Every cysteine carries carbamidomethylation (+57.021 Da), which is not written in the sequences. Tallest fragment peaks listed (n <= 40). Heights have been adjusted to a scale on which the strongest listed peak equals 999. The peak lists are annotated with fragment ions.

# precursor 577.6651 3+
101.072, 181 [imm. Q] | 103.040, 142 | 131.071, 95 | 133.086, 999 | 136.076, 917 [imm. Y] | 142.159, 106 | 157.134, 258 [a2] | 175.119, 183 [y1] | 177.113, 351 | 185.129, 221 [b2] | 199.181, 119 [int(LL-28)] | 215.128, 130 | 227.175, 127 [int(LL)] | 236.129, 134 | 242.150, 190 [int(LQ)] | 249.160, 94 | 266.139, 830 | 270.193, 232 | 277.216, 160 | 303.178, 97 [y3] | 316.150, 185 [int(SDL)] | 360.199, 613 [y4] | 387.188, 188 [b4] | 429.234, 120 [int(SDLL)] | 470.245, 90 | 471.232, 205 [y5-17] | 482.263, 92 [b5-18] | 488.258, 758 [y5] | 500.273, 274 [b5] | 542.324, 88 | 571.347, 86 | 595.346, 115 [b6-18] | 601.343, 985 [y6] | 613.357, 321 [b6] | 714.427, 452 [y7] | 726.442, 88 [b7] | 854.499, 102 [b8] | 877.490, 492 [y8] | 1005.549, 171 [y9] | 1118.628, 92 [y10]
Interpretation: LASDLLLQYLLQGGAR
Conf.: 0.99
Close rivals: none in contention
Modifications: none
Calculated mass: 1729.9727 Da
Share of listed intensity explained: 68%
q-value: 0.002

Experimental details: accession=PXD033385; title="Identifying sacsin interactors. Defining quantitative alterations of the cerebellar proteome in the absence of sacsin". Organisms in this study: Homo sapiens and Mus musculus. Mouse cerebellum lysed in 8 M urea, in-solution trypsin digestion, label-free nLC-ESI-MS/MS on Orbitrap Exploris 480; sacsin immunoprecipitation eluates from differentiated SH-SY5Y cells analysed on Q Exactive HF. Experimental condition: strain: SH-SY5Y; material: SH-SY5Y cells differentiated into neurons; genotype: SACS knockout; treatment: anti-sacsin immunoprecipitation; extract: sacsin immunoprecipitation eluate; method: Q Exactive HF. Cleaved with trypsin. Fragmented using HCD.